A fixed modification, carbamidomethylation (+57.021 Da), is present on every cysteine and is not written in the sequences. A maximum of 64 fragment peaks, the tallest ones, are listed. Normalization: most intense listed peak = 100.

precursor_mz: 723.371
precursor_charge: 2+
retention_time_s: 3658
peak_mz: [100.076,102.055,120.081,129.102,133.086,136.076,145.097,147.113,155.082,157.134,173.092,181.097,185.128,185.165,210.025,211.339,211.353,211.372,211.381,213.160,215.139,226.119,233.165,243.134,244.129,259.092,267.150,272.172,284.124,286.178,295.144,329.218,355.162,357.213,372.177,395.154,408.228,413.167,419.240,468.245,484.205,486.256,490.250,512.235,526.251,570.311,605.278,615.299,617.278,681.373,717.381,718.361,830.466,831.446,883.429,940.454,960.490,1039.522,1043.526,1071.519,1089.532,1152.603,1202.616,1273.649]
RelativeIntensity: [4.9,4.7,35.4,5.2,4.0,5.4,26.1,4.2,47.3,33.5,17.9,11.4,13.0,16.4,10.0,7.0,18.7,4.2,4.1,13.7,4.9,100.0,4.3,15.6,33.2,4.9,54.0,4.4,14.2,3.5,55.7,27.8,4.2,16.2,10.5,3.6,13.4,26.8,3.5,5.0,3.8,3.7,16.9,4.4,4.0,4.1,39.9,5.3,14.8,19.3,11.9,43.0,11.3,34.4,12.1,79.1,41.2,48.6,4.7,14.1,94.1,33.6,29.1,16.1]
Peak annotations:
y1 +K	147.113
y4 +DS(fo)I	490.250
y5 +D	605.278
y6 +I	718.361
y7 +L	831.446
y8 +E	960.490
y9 +E	1089.532
y10 +I	1202.616
y11 +A	1273.649
b2 +AT	173.092
b3 +A	244.129
b4 +I	357.213
b5 +E	486.256
b6 +E	615.299
b10	1071.519
y1-H2O	129.102
b2-H2O	155.082
b3-H2O	226.119
b5-H2O	468.245
a2	145.097
a4	329.218
a10	1043.526
int AI-CO	157.134
int AI	185.128
int IE-CO	215.139
int IE	243.134
int EE	259.092
int TAI	286.178
int IEE	372.177
imm. E	102.055
Rank 1: ATAIEELIDDS(fo)IK
Certainty: 0.50
Neutral mass: 1444.727 Da

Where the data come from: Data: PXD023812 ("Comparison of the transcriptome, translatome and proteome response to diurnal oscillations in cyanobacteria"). In terms of species, the sample is from Synechocystis sp. PCC 6803 substr. GT-I. Conditions of this sample: strain: PCC 6803 substrain GT-I; material: cells; medium: BG-11; setting: turbidostat photobioreactor, artificial day-night light regime, 7% CO2. Protease: trypsin. MS instrument: Q Exactive HF | fragmentation: HCD.